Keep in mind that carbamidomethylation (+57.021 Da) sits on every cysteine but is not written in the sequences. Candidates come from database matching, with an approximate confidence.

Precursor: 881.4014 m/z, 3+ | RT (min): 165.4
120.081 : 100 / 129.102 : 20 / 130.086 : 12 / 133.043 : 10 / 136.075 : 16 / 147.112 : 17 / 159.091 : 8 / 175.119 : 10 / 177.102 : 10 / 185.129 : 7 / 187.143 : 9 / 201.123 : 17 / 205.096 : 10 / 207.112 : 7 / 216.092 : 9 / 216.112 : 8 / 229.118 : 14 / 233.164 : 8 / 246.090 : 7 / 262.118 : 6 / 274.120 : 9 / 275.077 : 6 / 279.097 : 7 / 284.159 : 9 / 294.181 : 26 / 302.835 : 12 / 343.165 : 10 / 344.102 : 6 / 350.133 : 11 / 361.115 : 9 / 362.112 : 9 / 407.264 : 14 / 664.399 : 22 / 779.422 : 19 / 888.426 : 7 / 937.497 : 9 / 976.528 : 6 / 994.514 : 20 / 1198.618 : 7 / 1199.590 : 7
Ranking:
* VENMDYALCNSFGFGGTN[+0.9840]GSILFK: highly likely
Chemical formula: C117H172N28O38S2
Theoretical neutral mass: 2641.1829 Da
Matched intensity: 80%
Bonds covered: 10 of 23
Measured neutral mass: 2641.182 Da
What each peak is: 120.081: imm. F, 129.102: y1-H2O, 130.086: y1-NH3, 133.043: imm. C(cam), 136.075: imm. Y, 147.112: y1, 177.102: internal-FG-CO, 185.129: internal-AL, 201.123: a2, 205.096: internal-FG, 229.118: b2, 246.090: internal-NM, 262.118: internal-GFG, 274.120: internal-LC, 279.097: internal-DY, 294.181: y2, 343.165: b3, 344.102: internal-CNS-H2O, 350.133: internal-DYA, 361.115: internal-NMD, 362.112: internal-CNS, 407.264: y3, 664.399: y6, 779.422: y7, 937.497: y9, 994.514: y10, 1198.618: y12

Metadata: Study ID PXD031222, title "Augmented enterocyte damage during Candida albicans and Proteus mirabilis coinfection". Organisms in this study: Candida albicans and Proteus mirabilis HI4320. Sample details: strain: HI4320; medium: KBM cell culture medium; treatment: none (unconditioned medium); time: 5 h. Digestion protease: trypsin. Source instrument: Q Exactive HF.